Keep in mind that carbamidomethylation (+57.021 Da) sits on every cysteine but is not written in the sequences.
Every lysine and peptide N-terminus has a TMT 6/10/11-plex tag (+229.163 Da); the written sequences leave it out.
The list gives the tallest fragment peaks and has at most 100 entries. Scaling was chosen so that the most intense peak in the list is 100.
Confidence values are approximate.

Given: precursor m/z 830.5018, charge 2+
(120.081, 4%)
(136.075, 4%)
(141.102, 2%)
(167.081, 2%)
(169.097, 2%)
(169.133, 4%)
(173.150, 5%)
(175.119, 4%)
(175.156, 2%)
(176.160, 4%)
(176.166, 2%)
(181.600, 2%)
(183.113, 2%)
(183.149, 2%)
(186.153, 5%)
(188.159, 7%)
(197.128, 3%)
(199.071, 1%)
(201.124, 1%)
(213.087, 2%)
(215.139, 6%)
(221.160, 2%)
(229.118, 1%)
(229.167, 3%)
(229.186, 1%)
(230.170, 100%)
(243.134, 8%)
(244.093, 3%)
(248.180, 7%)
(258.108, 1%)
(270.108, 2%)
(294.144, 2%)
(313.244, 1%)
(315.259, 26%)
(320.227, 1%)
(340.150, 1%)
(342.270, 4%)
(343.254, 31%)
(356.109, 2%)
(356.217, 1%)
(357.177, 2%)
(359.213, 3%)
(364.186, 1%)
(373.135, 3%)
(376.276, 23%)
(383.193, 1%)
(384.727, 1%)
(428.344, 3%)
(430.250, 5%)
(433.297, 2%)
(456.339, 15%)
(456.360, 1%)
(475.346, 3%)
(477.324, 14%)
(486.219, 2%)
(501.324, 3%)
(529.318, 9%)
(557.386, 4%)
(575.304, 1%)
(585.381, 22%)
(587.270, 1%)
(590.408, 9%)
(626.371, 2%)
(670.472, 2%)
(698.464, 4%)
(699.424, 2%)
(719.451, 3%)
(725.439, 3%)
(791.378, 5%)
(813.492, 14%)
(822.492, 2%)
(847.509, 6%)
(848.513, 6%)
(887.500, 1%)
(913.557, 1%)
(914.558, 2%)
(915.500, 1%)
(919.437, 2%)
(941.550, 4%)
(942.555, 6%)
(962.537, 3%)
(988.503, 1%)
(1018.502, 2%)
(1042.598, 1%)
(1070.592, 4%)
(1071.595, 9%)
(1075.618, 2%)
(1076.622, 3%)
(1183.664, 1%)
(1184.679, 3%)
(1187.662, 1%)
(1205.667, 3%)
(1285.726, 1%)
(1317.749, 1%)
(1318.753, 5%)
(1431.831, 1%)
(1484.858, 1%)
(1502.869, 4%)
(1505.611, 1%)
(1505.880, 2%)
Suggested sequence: ILELDQELTK
Certainty: 99%
Not ruled out: none
Chemical formula: C69[13C]8H132N14[15N]2O23
Precursor mass error: +1.8 ppm
Matched intensity: 60%
Source protein: DNA repair protein RAD50 (Rad50, Q9JIL8)
Position in protein: 474-483
Protein's organism: Rattus norvegicus
Observed mass: 1658.989 Da
Order not fixed by the main ion series: none
Assigned peaks: intact tag (230.170), b1 (343.254), a1 (315.259), y1 (376.276), b3 (585.381), b2 (456.339), b5 (813.492), y2 (477.324), y3 (590.408), y5 isotope (848.513), y5 (847.509), a3 (557.386), b4 (698.464), b6 (941.550), b7 (1070.592), y6 (962.537), y4 (719.451), a2 (428.344), int DQE (373.135), y7 (1075.618), int LDQ (357.177), int ELDQ (486.219), a4 (670.472), a6 (913.557), a7 (1042.598), int LEL (356.217), y9 (1317.749)

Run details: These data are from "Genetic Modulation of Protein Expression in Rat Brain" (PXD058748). The sample comes from Rattus norvegicus. Sample details: material: whole brain. The protease used was trypsin. Setup: Orbitrap Fusion, HCD.